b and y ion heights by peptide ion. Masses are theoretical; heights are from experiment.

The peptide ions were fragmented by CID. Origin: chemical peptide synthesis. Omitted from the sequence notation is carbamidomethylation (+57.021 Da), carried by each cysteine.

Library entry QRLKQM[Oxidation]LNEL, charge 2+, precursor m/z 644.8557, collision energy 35
285.167 14 b2
375.187 10 y3
398.251 14 b3
457.766 14 b7^2
488.271 52 y4
514.787 38 b8^2
526.346 43 b4
579.308 100 b9^2
580.826 14 y9^2
635.307 5 y5
654.405 14 b5
763.365 10 y6
801.440 14 b6
914.524 24 b7
1004.544 10 y8
1028.567 5 b8

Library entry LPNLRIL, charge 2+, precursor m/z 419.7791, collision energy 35
211.144 4 b2
297.690 3 b5^2
314.711 2 y5^2
325.187 1 b3
354.232 8 b6^2
363.237 100 y6^2
401.287 5 y3
514.371 4 y4
594.372 2 b5
628.414 19 y5
707.456 2 b6
725.467 10 y6

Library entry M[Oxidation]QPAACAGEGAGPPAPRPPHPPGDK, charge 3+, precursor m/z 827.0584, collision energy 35
276.101 4 b2
513.267 3 y5
675.259 1 b6
681.867 5 y13^2
710.378 3 y14^2
746.296 1 b7
774.408 2 y16^2
818.372 2 b17^2
867.440 5 y18^2
902.958 4 y19^2
982.973 8 y20^2
983.954 6 b20^2
1018.492 5 y21^2
1054.010 2 y22^2
1102.537 100 y23^2
1167.031 1 b24^2

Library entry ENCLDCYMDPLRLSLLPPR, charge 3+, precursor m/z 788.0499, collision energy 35
369.224 22 y3
398.258 1 y7^2
404.123 3 b3
476.309 8 y8^2
482.309 27 y4
517.208 1 b4
532.851 2 y9^2
581.377 100 y10^2
595.393 19 y5
632.234 5 b5
638.890 33 y11^2
682.425 16 y6
704.411 32 y12^2
795.509 8 y7
840.863 2 b13^2
865.958 49 y14^2
884.379 5 b14^2
923.471 98 y15^2
940.921 9 b15^2
955.328 1 b7
980.013 36 y16^2
997.463 11 b16^2
1060.028 31 y17^2
1086.369 3 b8
1094.515 2 b18^2
1201.396 6 b9

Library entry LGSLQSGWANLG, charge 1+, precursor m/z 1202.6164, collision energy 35
499.287 4 b5
586.320 1 b6
617.304 2 y6
643.341 2 b7
704.336 9 y7
829.420 14 b8
832.395 8 y8
900.457 20 b9
945.479 4 y9
1014.500 26 b10
1032.511 3 y10
1089.532 1 y11
1127.584 100 b11

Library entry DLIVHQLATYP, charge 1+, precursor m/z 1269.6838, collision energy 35
578.330 2 b5
706.388 9 b6
819.472 17 b7
829.420 2 y7
890.509 30 b8
991.557 23 b9
1154.620 100 b10

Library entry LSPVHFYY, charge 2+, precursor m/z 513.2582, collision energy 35
182.081 18 y1
201.123 16 b2
345.145 3 y2
413.200 100 y6^2
422.721 15 b7^2
456.716 5 y7^2
492.213 5 y3
534.303 2 b5
629.272 2 y4
681.372 3 b6
728.340 1 y5
825.393 55 y6
844.435 35 b7
912.425 4 y7

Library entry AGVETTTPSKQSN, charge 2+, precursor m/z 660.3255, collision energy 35
220.093 14 y2
348.151 7 y3
357.177 7 b4
458.225 14 b5
476.246 17 y4
486.753 3 b10^2
546.762 14 y10^2
550.783 21 b11^2
559.272 14 b6
563.278 14 y5
594.299 100 b12^2
596.296 38 y11^2
624.807 52 y12^2
761.379 66 y7
844.405 10 b9
862.427 45 y8
963.474 34 y9
972.500 34 b10
1092.517 14 y10
1100.558 59 b11
1187.590 28 b12

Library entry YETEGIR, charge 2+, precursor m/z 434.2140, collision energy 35
175.119 3 y1
288.203 2 y2
293.113 52 b2
345.224 9 y3
394.161 6 b3
474.267 9 y4
523.203 2 b4
575.315 100 y5
693.309 2 b6
704.357 5 y6

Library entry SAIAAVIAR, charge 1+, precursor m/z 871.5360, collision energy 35
272.160 5 b3
343.198 15 b4
359.240 7 y3
414.235 71 b5
458.309 10 y4
513.303 100 b6
529.346 9 y5
600.383 11 y6
626.387 25 b7
697.424 11 b8
713.467 6 y7
784.504 6 y8

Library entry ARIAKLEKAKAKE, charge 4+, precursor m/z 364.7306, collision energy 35
148.060 4 y1
228.146 5 b2
261.501 2 b7^3
270.684 2 b5^2
273.666 7 y5^2
306.187 25 y8^3
327.227 13 b6^2
327.878 16 b9^3
337.713 14 y6^2
341.230 10 b3
347.193 11 y3
348.885 17 y9^3
370.577 2 b10^3
372.564 1 y10^3
391.748 3 b7^2
394.256 4 b11^3
402.235 13 y7^2
410.259 5 y11^3
412.267 27 b4
436.954 100 b12^3
455.795 15 b8^2
458.777 33 y8^2
462.293 4 y12^3
475.287 6 y4
491.314 2 b9^2
522.824 9 y9^2
540.362 15 b5
546.325 4 y5
555.361 3 b10^2
558.343 1 y10^2
590.880 4 b11^2
674.420 3 y6
782.488 2 b7